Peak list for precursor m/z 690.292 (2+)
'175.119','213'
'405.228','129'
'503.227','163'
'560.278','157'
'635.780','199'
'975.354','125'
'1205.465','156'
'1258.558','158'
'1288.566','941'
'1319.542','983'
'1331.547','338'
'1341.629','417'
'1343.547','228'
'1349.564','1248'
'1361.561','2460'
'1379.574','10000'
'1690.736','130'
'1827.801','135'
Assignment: ILYSQC[+57.0215]GDVMR with a calcium ion in place of two protons (+37.947 Da); the site is not settled
Probability correct: 25%
Observed mass: 1378.569 Da
Identified fragments: 175.119 [y1+] | 405.228 [y3+] | 975.354 [b8+] | 1205.465 [b10+] | 1379.574 [p+]

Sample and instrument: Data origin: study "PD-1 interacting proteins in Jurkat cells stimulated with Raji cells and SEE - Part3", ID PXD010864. Sample: Homo sapiens. Sample details: strain: Jurkat T cells with Raji B cells; material: cell lysate; extract: Strep-Tactin affinity purification of PD-1 complexes. The digestion used trypsin. Data acquired on Orbitrap Fusion Lumos. Fragment peaks have been charge-reduced to 1+ wherever their charge could be determined.